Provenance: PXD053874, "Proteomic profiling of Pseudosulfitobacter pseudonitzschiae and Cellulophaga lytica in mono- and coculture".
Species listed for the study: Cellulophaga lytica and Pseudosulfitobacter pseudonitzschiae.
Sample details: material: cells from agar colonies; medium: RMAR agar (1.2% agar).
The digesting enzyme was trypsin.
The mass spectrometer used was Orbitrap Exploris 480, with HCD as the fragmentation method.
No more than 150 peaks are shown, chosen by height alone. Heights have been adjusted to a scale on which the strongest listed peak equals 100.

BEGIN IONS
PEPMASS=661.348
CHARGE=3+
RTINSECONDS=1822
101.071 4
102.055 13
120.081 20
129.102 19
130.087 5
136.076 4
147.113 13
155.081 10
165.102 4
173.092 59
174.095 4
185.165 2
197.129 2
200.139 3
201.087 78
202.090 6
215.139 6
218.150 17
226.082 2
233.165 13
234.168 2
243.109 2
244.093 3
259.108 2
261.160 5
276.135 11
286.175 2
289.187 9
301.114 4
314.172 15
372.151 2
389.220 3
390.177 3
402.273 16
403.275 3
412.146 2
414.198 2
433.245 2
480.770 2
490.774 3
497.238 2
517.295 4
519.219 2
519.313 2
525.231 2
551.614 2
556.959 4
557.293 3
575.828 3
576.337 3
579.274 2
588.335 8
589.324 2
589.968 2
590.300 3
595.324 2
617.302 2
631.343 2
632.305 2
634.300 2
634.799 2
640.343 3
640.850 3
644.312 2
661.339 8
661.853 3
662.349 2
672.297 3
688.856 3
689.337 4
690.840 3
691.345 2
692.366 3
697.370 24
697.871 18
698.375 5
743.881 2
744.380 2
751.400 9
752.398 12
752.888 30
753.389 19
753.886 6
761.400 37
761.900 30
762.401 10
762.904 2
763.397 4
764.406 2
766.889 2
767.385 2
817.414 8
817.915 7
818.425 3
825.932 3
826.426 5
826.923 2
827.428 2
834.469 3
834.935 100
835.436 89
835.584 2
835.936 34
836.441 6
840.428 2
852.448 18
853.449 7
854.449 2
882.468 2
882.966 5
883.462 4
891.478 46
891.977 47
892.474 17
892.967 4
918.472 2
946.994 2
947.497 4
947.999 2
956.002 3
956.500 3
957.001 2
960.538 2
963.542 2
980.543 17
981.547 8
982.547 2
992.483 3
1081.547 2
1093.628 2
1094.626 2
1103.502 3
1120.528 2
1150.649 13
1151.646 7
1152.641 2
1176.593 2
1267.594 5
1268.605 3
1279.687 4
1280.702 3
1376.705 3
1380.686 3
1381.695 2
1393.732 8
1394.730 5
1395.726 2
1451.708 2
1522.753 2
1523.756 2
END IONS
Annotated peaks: [(147.113, "y1"), (218.150, "y2"), (289.187, "y3"), (402.273, "y4"), (517.295, "y5"), (588.335, "y6"), (751.400, "y7"), (852.448, "y8"), (980.543, "y9"), (490.774, "y9++"), (1093.628, "y10"), (1150.649, "y11"), (575.828, "y11++"), (1279.687, "y12"), (640.343, "y12++"), (1393.732, "y13"), (697.370, "y13++"), (761.400, "y14++"), (834.935, "y15++"), (556.959, "y15+++"), (891.478, "y16++"), (956.002, "y17++"), (201.087, "b2"), (314.172, "b3"), (918.472, "b17++"), (129.102, "y1-H2O"), (130.087, "y1-NH3"), (200.139, "y2-H2O"), (631.343, "y12-H2O++"), (752.398, "y14-H2O++"), (752.888, "y14-NH3++"), (825.932, "y15-H2O++"), (826.426, "y15-NH3++"), (882.468, "y16-H2O++"), (882.966, "y16-NH3++"), (946.994, "y17-H2O++"), (689.337, "b12-NH3++"), (173.092, "a2"), (286.175, "a3"), (226.082, "internal NE-H2O"), (233.165, "internal IF-CO"), (243.109, "internal QN"), (244.093, "internal NE"), (261.160, "internal IF"), (276.135, "internal FQ"), (301.114, "internal NEG"), (372.151, "internal QNE"), (389.220, "internal IFQ"), (390.177, "internal FQN"), (414.198, "internal NEGI"), (519.219, "internal FQNE"), (101.071, "Q immonium"), (102.055, "E immonium"), (120.081, "F immonium"), (136.076, "Y immonium"), (174.095, "a2 iso1"), (202.090, "b2 iso1"), (234.168, "internal IF-CO iso1"), (403.275, "y4 iso1"), (557.293, "y15+++ iso1"), (640.850, "y12++ iso1"), (697.871, "y13++ iso1"), (698.375, "y13++ iso2"), (753.389, "y14-NH3++ iso1"), (753.886, "y14-NH3++ iso2"), (761.900, "y14++ iso1"), (762.401, "y14++ iso2"), (762.904, "y14++ iso3"), (826.923, "y15-NH3++ iso1"), (827.428, "y15-NH3++ iso2"), (835.436, "y15++ iso1"), (835.936, "y15++ iso2"), (836.441, "y15++ iso3"), (853.449, "y8 iso1"), (854.449, "y8 iso2"), (883.462, "y16-NH3++ iso1"), (891.977, "y16++ iso1"), (892.474, "y16++ iso2"), (947.497, "y17-H2O++ iso1"), (947.999, "y17-H2O++ iso2"), (956.500, "y17++ iso1"), (957.001, "y17++ iso2"), (981.547, "y9 iso1"), (982.547, "y9 iso2"), (1094.626, "y10 iso1"), (1151.646, "y11 iso1"), (1152.641, "y11 iso2"), (1394.730, "y13 iso1"), (1395.726, "y13 iso2")]
Assignment: AEIFQNEGIKTYADLAAK
Estimated confidence: 99%
Not ruled out: none close
Molecular formula: C89H140N22O29
Calculated monoisotopic mass: 1981.0157 Da
Backbone bonds with an ion: 17 of 17
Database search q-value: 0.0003
Precursor neutral mass: 1981.022 Da
Cleavage: one end was not made by the enzyme